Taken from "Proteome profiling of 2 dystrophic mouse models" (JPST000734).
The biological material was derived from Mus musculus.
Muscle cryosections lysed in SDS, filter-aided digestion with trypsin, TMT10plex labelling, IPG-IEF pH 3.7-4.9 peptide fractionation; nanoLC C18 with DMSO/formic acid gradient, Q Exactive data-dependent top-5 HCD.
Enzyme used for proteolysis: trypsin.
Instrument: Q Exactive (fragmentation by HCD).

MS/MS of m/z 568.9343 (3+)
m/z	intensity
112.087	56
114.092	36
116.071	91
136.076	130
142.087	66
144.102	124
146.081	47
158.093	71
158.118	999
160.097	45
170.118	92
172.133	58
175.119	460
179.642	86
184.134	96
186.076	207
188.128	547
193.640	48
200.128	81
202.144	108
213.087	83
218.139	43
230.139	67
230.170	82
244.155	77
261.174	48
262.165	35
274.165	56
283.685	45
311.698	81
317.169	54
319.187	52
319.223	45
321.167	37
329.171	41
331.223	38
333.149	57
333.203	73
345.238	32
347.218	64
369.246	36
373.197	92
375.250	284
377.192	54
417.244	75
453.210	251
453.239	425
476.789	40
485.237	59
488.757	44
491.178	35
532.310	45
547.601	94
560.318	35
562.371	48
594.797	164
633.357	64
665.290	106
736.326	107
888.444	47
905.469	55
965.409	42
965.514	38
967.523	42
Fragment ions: 175.119 y1; 453.210 y3; 665.290 y5; 333.149 y5^2; 736.326 y6; 193.640 b1^2; 485.237 b6^2; 158.093 y1-NH3; 532.310 b2-NH3; 633.357 b3-NH3; 905.469 b6-CH4SO; 547.601 precursor-CH4SO^3; 491.178 internal PDYD; 112.087 immonium R-NH3; 136.076 immonium Y; 230.170 cleaved tag
Top candidate: [TMT6plex]-RYTM[Oxidation]GDAPDYDR
Conf.: highly likely
PTMs: a TMT 6/10/11-plex tag on the N-terminus and oxidation on M4
Cleavages seen: 5 of 11
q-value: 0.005
Source protein: Glutathione S-transferase Mu 4 (Gstm4, Q8R5I6)
Protein's organism: Mus musculus
Residues the ladder does not order: Y2-D6, P8-D9, Y10-D11